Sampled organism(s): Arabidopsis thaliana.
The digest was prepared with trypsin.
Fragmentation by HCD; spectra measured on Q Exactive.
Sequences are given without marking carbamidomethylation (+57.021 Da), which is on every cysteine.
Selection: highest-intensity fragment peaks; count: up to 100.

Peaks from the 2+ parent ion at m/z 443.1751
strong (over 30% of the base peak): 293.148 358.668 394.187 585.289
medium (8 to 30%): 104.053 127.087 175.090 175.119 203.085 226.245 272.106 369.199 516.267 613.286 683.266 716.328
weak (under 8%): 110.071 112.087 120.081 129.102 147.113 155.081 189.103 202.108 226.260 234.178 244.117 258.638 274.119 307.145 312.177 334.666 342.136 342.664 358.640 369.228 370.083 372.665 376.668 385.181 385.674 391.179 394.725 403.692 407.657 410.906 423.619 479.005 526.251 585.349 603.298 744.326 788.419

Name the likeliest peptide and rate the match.
1) AMS[+79.9663]FGHR, 85%
2) AMS[+79.9663]FHGR, 15%
Different peptides fit this precursor.

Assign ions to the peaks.
104.053  immonium M
110.071  immonium H
112.087  immonium R-NH3
120.081  immonium F
175.090  a2
175.119  y1
203.085  b2
258.638  y4 2+
272.106  b3-H3PO4
293.148  y5-H3PO4 2+
312.177  y2
342.136  y5 2+
358.668  y6-H3PO4 2+
369.199  y3
370.083  b3
394.187  p-H3PO4 2+
407.657  y6 2+
516.267  y4
585.289  y5-H3PO4
683.266  y5
716.328  y6-H3PO4

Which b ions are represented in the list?
b2 and b3.

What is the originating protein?
Uncharacterized protein At1g76070 (At1g76070, Q9SGS5), residues 25 to 31 (shared; other genes: 1).